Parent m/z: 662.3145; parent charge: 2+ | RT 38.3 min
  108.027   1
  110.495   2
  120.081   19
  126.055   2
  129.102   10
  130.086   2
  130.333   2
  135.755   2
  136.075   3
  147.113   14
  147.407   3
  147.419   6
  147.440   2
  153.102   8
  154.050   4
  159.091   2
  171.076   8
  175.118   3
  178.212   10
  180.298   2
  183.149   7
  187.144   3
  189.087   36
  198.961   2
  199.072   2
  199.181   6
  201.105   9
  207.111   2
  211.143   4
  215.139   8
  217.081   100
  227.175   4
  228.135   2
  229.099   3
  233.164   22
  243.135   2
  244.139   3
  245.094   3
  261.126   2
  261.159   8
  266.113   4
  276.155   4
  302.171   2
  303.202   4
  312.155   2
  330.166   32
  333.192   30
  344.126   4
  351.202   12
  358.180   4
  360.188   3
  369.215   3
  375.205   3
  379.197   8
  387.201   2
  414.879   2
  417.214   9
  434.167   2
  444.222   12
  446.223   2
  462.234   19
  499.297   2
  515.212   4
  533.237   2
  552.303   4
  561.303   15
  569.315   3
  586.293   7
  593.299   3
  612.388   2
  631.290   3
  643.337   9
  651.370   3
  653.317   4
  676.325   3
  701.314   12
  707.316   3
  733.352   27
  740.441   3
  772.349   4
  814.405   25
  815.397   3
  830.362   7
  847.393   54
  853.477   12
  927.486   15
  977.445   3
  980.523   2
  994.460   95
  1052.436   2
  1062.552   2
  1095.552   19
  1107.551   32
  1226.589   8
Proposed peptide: SEIFNGDVEWK
Confidence: high
Theoretical neutral mass: 1322.6143 Da; Mass error: +0.1 ppm; Cleavages seen: 9 of 10; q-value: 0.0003
Marked peaks:
ion	m/z
immonium F	120.081
y(1)-18	129.102
y(1)-17	130.086
y(1)	147.113
immonium W	159.091
a(2)	189.087
b(2)-18	199.072
internal EI-28	215.139
b(2)	217.081
internal IF-28	233.164
internal EI	243.135
internal IF	261.159
a(3)	302.171
b(3)-18	312.155
b(3)	330.166
y(2)	333.192
internal IFN	375.205
internal FNGD	434.167
y(3)-18	444.222
y(3)	462.234
y(4)	561.303
y(5)	676.325
y(6)	733.352
y(7)-17	830.362
y(7)	847.393
y(8)	994.460
y(9)	1107.551

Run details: Spectra were recorded on Orbitrap Fusion ETD using HCD fragmentation. The sample consists of synthetic peptides.